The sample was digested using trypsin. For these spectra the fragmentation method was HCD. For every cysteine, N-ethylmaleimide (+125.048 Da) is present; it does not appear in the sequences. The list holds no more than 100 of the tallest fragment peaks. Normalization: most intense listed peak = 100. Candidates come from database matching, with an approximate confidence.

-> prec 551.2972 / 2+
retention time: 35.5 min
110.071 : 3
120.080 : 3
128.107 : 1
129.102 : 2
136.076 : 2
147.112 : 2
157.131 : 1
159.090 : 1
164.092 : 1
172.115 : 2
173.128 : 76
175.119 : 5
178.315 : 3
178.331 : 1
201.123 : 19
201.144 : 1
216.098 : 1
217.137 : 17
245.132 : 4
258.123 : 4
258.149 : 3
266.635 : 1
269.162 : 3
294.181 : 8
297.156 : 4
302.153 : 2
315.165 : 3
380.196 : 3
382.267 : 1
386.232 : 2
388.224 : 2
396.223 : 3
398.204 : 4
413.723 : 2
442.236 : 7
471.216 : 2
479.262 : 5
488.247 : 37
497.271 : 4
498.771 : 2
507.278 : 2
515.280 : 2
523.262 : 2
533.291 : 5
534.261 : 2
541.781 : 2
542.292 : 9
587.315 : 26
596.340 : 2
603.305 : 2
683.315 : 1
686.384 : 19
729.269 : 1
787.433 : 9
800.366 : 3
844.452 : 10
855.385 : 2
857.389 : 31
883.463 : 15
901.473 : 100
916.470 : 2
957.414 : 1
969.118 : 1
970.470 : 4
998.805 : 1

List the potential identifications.
SIGGTVVPSER
Certainty: confident, 99%

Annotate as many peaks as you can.
175.119 = y1+, 488.247 = y4+, 587.315 = y5+, 686.384 = y6+, 787.433 = y7+, 844.452 = y8+, 901.473 = y9+, 201.123 = b2+, 258.149 = b3+, 315.165 = b4+, 515.280 = b6+, 471.216 = y4-NH3+, 413.723 = y8-H2O++, 883.463 = y9-H2O+, 442.236 = y9-H2O++, 498.771 = y10-H2O++, 297.156 = b4-H2O+, 398.204 = b5-H2O+, 497.271 = b6-H2O+, 596.340 = b7-H2O+, 173.128 = a2+, 542.292 = prec-H2O++, 216.098 = GGT internal

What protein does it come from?
aldehyde dehydrogenase (NAD(+)) (RHTO0S_03e01904g, A0A061ALL3, Rhodotorula toruloides), residues 155 to 165; it is shared, with other genes numbering 2.

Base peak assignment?
Ion y9+ is the peak at m/z 901.473: the last 9 residues (GGTVVPSER), charge 1+.

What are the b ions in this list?
b2, b3, b4 and b6.